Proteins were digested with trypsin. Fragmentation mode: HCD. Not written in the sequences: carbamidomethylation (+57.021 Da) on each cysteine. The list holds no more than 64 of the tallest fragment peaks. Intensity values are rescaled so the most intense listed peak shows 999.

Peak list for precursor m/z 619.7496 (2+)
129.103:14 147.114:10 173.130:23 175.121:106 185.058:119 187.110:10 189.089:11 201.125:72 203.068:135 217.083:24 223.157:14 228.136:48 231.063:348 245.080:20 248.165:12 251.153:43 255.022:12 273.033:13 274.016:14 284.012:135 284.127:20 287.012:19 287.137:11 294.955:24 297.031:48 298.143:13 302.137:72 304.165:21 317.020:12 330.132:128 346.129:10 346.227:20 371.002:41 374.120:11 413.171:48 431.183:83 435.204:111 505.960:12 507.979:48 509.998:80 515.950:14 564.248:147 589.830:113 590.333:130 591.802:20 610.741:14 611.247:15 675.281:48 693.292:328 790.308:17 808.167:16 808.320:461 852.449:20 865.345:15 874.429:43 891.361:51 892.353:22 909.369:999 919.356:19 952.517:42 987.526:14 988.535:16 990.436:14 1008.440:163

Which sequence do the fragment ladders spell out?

The precursor m/z of 619.7496 at charge 2+ translates to a neutral mass of 1237.485 Da.

y series, read from the C-terminus, starting from water plus a proton (19.018):
y1 175.121: +156.103 = R
y2 304.165: +129.044 = E
y3 435.204: +131.039 = M
y4 564.248: +129.044 = E
y5 693.292: +129.044 = E
y6 808.320: +115.028 = D
y7 909.369: +101.049 = T
y8 1008.440: +99.071 = V
Delta (MH+ - last y): 230.05 = tentatively D + D

b-ion ladder, read starting at the N-terminus, from a single proton (1.007):
b2 231.063: +230.056 = tentatively D + D
b3 330.132: +99.069 = V
b4 431.183: +101.051 = T

Combined: {230.056}VTDEEMER. These steps give only the mass of each gap.

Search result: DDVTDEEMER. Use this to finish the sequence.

The gap of 230.056 is DD, calculated 230.054.
Calculated mass 1237.477 Da; observed 1237.485 Da.

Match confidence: 99%
Fragment assignments:
ion	m/z
int(VT-CO)	173.130
y1+	175.121
int(TD-CO)	189.089
int(VT)	201.125
a2+	203.068
int(TD)	217.083
b2+	231.063
int(DE)	245.080
y2-NH3+	287.137
a3+	302.137
y2+	304.165
b3+	330.132
int(TDE)	346.129
int(DEE)	374.120
b4-H2O+	413.171
b4+	431.183
y3+	435.204
y4+	564.248
prec-H2O++	610.741
prec-H2O++ iso1	611.247
y5-H2O+	675.281
y5+	693.292
y6-H2O+	790.308
y6+	808.320
y7-H2O+	891.361
y7+	909.369
y8-H2O+	990.436
y8+	1008.440